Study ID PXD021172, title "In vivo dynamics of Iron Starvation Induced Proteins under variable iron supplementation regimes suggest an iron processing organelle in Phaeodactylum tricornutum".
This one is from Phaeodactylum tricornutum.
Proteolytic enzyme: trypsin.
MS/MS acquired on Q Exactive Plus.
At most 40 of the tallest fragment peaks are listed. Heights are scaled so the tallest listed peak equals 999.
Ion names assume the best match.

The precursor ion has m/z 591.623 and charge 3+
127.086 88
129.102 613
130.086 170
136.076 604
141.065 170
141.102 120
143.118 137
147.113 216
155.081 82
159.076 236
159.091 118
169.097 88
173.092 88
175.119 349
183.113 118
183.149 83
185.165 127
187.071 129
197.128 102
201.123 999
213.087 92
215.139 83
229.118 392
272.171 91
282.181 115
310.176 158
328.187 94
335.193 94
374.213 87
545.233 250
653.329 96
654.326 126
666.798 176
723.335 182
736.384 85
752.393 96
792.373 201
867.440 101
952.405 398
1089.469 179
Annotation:
ion	m/z
y1 +R	175.119
y7	792.373
y8 +C[+57.0215]	952.405
y9 +H	1089.469
y9^2	545.233
y12^2 +TAA	666.798
y13^2 +L	723.335
b2 +DI	229.118
b3 +V	328.187
b3-H2O	310.176
a2	201.123
TA-H2O internal	155.081
TA internal	173.092
LT-H2O internal	197.128
LT internal	215.139
Rank 1: DIVLTAAHC[+57.0215]GNAFNNR [0.90]
Elemental formula: C74H117N25O24S
Monoisotopic mass: 1771.8424 Da
Share of listed intensity explained: 48%
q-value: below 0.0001
Organism: Phaeodactylum tricornutum
Order taken from the database: D1-I2, T5-A7, G10-N15